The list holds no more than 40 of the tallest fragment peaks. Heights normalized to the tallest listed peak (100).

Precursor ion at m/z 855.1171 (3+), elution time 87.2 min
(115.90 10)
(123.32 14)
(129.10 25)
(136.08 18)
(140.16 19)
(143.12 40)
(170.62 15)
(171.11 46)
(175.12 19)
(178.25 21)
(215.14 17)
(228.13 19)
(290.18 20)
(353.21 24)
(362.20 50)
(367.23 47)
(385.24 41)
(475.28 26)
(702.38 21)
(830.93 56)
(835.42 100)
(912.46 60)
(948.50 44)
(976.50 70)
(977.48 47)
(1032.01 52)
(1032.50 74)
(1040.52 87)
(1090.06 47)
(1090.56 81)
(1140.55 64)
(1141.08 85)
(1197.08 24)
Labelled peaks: {"129.10": "y1-H2O", "136.08": "imm Y", "143.12": "a2", "171.11": "b2", "362.20": "y3", "367.23": "b4-H2O", "385.24": "b4", "830.93": "y15^2", "835.42": "y8", "912.46": "y16^2", "948.50": "y9", "976.50": "y17^2", "1032.01": "y18-NH3^2", "1032.50": "y18-NH3^2 M+1", "1040.52": "y18^2", "1090.06": "y19^2", "1090.56": "y19^2 M+1"}
Peptide call: GILTVQQYADREQLLGSSEISQK - probable, 90%
Precursor error: +0.2 ppm
Explained intensity: 68%
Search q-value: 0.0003
Observed mass: 2562.329 Da

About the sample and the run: Protein cleavage by trypsin. Dissociation method: HCD.